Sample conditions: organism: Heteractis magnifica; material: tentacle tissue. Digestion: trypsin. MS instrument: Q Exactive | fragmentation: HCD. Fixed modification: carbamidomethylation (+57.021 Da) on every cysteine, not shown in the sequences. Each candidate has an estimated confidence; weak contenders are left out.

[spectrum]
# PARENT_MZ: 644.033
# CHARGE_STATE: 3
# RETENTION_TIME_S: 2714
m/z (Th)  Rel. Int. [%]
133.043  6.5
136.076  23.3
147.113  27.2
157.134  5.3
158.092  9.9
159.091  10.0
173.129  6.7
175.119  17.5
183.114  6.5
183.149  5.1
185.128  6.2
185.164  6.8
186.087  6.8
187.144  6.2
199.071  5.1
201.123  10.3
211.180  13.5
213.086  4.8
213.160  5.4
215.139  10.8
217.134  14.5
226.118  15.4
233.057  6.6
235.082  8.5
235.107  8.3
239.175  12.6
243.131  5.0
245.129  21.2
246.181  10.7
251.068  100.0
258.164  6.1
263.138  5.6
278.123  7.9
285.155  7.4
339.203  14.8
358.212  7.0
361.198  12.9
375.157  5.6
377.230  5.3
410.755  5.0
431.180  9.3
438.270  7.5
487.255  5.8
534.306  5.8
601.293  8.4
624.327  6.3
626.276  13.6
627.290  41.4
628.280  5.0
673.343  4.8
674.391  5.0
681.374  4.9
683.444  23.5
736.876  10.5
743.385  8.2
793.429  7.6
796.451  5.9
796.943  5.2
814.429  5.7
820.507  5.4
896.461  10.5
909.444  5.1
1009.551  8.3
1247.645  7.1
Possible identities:
1. (pyro)-QVKPFIEEGVHPQIVVK | 99%
Modifications: cyclisation to pyroglutamate on the N-terminus; Chemical formula: C91H144N22O24; Share of listed intensity explained: 23%; Bond coverage: 8 of 16; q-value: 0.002; Measured neutral mass: 1929.077 Da
Labelled peaks: 147.113 = y1 | 246.181 = y2 | 173.129 = y3^2+ | 683.444 = y6 | 820.507 = y7 | 410.755 = y7^2+ | 674.391 = y12^2+ | 796.451 = y14^2+ | 339.203 = b3 | 1247.645 = b11 | 624.327 = b11^2+ | 736.876 = b13^2+ | 793.429 = b14^2+ | 183.114 = a2 | 358.212 = internal PFI | 438.270 = internal PQIV | 487.255 = internal PFIE